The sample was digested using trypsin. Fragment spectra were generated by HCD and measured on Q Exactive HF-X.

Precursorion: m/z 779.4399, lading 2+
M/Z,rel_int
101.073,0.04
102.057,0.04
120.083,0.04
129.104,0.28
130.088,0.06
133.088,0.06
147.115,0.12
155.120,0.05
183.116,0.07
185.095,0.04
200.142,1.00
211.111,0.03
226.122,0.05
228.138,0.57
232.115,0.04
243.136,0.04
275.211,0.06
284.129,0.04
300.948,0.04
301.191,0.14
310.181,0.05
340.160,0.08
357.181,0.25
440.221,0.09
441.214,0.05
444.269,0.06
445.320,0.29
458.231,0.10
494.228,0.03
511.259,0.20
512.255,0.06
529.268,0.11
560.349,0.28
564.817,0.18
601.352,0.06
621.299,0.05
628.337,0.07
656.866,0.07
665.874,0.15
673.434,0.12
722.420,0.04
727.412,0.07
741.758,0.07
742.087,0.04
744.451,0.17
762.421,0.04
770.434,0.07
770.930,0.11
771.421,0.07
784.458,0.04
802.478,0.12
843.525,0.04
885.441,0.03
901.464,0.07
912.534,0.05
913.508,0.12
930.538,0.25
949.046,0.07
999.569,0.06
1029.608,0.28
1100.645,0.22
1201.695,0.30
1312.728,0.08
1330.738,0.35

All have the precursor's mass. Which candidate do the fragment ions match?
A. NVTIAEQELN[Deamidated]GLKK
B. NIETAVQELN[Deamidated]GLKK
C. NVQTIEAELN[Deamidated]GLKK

Chosen: B (NIETAVQELN[Deamidated]GLKK). Totals of matched b and y ions: 10 for A, 20 for B and 8 for C.

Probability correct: 99%
Interpreted peaks: 147.115 [y1 +K], 275.211 [y2 +K], 445.320 [y4 +GL], 560.349 [y5 +N[Deamidated]], 673.434 [y6 +L], 802.478 [y7 +E], 930.538 [y8 +Q], 1029.608 [y9 +V], 1100.645 [y10 +A], 1201.695 [y11 +T], 601.352 [y11++], 1330.738 [y12 +E], 665.874 [y12++], 722.420 [y13++ +I], 228.138 [b2 +NI], 357.181 [b3 +E], 458.231 [b4 +T], 529.268 [b5 +A], 628.337 [b6 +V], 885.441 [b8 +QE], 129.104 [y1-H2O], 130.088 [y1-NH3], 912.534 [y8-H2O], 913.508 [y8-NH3], 1312.728 [y12-H2O], 656.866 [y12-H2O++], 211.111 [b2-NH3], 440.221 [b4-H2O], 511.259 [b5-H2O], 200.142 [a2], 770.434 [p-H2O++], 770.930 [p-NH3++], 243.136 [int. IE], 101.073 [imm. Q], 102.057 [imm. E]